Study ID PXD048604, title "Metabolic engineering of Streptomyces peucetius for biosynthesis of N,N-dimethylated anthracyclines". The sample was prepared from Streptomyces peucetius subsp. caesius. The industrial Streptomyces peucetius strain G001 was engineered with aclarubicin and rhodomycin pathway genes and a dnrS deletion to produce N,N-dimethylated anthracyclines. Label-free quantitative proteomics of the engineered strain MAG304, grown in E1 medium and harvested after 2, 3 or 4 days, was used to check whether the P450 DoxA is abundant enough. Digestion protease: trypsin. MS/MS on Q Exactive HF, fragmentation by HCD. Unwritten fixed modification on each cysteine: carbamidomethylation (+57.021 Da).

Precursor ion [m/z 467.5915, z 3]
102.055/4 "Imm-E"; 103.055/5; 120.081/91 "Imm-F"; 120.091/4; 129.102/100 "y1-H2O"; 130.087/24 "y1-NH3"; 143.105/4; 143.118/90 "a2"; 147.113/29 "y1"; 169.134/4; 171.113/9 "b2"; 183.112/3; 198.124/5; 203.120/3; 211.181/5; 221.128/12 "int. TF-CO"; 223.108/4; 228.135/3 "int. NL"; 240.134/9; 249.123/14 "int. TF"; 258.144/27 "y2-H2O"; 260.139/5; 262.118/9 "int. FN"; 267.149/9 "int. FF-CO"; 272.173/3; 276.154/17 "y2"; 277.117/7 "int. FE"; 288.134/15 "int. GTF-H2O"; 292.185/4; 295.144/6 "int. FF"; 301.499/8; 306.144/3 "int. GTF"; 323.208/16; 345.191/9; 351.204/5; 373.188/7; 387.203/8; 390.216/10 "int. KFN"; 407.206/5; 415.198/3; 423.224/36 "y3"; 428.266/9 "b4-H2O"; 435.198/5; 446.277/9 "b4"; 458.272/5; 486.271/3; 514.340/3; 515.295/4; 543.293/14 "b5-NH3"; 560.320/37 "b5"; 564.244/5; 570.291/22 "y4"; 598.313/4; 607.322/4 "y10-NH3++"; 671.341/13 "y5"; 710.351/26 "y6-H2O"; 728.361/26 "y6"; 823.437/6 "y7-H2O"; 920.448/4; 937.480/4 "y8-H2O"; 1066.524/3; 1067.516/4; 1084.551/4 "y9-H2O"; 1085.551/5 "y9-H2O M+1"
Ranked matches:
1. GIKFNLGTFFEK (prob. 99%)
Modifications: none | Monoisotopic mass: 1399.7500 Da | Precursor mass error: +1.9 ppm | Explained intensity: 81% | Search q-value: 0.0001 | Order not shown by the fragments: G1-I2, K3-F4